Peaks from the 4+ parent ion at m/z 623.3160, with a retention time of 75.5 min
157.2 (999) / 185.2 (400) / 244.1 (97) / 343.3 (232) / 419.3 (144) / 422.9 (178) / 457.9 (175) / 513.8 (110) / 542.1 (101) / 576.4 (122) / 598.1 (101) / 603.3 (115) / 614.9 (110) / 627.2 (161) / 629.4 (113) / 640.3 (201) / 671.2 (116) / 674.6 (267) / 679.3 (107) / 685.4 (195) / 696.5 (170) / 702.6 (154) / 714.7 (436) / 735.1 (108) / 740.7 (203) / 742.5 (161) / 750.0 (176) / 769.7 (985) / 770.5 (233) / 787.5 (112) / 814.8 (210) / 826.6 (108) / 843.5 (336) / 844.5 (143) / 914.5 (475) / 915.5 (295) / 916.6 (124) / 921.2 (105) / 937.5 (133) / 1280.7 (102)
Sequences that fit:
  ALSDLQDHLGALNDIATGHELMR	very likely, 90%
Mods: none; Elemental formula: C105H172N32O36S; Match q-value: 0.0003; Order not fixed by the main ion series: A1-L2, S3-I15, H19-E20, L21-R23
Fragment ions:
- a2 or y1-18, 157.2
- b2, 185.2
- y5^2, 343.3
- y3, 419.3
- y8^2, 457.9
- y5, 685.4
- y20^3 or y14-18^2, 740.7
- y6, 742.5
- y21^3, 769.7
- y7, 843.5
- y7+i, 844.5
- y8, 914.5
- y8+i, 915.5

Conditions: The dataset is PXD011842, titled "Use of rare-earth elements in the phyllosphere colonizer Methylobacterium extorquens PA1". Source organism: Methylorubrum extorquens PA1. Peptides were produced with trypsin as the protease. The peptide ions were fragmented by HCD; the mass spectrometer was Orbitrap Fusion. Fragments were measured at unit resolution, so match them within 0.5 m/z.